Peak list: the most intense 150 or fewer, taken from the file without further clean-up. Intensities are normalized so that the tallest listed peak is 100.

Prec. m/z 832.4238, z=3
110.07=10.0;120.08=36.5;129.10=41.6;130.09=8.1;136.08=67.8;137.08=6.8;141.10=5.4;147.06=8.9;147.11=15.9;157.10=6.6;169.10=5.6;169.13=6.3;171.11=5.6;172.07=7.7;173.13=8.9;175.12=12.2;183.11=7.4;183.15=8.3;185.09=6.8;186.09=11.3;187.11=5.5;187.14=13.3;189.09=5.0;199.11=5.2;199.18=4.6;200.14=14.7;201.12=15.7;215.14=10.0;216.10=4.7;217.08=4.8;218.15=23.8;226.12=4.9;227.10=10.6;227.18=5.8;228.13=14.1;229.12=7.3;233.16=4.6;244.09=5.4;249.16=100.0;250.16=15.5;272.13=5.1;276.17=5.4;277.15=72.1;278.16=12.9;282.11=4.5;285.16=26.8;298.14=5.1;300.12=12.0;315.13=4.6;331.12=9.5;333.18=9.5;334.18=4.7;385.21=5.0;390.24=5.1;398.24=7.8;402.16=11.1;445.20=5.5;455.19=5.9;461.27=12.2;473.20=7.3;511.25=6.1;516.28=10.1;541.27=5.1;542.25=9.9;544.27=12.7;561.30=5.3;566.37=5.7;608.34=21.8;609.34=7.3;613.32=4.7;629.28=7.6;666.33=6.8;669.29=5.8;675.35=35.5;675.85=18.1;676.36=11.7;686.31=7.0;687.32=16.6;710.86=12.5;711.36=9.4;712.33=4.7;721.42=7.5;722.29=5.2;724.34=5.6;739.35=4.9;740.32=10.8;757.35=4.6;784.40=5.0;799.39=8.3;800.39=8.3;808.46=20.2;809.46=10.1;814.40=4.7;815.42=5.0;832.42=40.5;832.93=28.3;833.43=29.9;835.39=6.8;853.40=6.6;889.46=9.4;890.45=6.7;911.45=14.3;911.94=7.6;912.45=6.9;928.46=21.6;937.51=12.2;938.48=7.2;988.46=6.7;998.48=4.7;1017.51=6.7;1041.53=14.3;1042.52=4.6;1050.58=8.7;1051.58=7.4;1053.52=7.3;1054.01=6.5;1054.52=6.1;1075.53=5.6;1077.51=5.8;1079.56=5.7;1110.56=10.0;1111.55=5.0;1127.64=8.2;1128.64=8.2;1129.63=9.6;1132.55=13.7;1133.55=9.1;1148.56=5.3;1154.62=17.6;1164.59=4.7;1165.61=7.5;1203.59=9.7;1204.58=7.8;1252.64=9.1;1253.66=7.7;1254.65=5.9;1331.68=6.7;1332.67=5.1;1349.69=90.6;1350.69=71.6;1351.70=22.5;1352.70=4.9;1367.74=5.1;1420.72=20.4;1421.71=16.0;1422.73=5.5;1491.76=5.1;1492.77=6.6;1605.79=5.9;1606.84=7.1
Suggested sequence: LYIGNLSENAAPSDLESIFKDAK
Confidence: 0.99
PTMs: none | Formula: C111H175N27O38 | Calculated monoisotopic mass: 2494.2591 Da | Precursor mass error: -3.8 ppm | Intensity explained: 65% | Bonds covered: 19 of 22 | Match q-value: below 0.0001 | Species: Homo sapiens
What each peak is:
F immonium 120.08
y1-18 129.10
y1-17 130.09
Y immonium 136.08
Y immonium isotope 137.08
AP-28 internal 141.10
y1 147.11
PS-28 internal 157.10
AP internal 169.10
IG internal 171.11
GN internal 172.07
PS internal 185.09
NA internal 186.09
SE-28 internal 189.09
y2-18 200.14
y2-17 201.12
EN-28 internal 216.10
SE internal 217.08
y2 218.15
NL internal 228.13
DL internal 229.12
EN internal 244.09
a2 249.16
a2 isotope 250.16
FK internal 276.17
b2 277.15
b2 isotope 278.16
PSD-18 internal 282.11
IGN internal 285.16
PSD internal 300.12
ENA internal 315.13
SEN internal 331.12
y3 333.18
y3 isotope 334.18
b3 390.24
IGNL internal 398.24
SENA internal 402.16
y4 461.27
PSDLE internal 542.25
b5-17 544.27
b5 561.30
y5 608.34
y5 isotope 609.34
PSDLES internal 629.28
y12(2+) 675.35
y12(2+) isotope 675.85
y12(2+) 2nd isotope 676.36
y13(2+) 710.86
y13(2+) isotope 711.36
y6 721.42
y7 808.46
y7 isotope 809.46
prec(3+) 832.42
y17(2+) 911.45
y8 937.51
y9 1050.58
y9 isotope 1051.58
y20(2+) 1053.52
y20(2+) isotope 1054.01
b10 1075.53
y10 1165.61
y11 1252.64
y12-18 1331.68
y12-17 1332.67
y12 1349.69
y12 isotope 1350.69
y12 2nd isotope 1351.70
y12 3rd isotope 1352.70
y13 1420.72
y14 1491.76
y14 isotope 1492.77
y15 1605.79

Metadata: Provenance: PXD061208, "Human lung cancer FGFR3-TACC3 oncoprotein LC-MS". Derived from Homo sapiens. Sample details: strain: A549; material: cell lysate immunoprecipitate; genotype: FGFR3 overexpression; extract: anti-FLAG immunoprecipitation. Proteolysis was carried out with trypsin. Instrument: Orbitrap Exploris 480; fragmentation: HCD.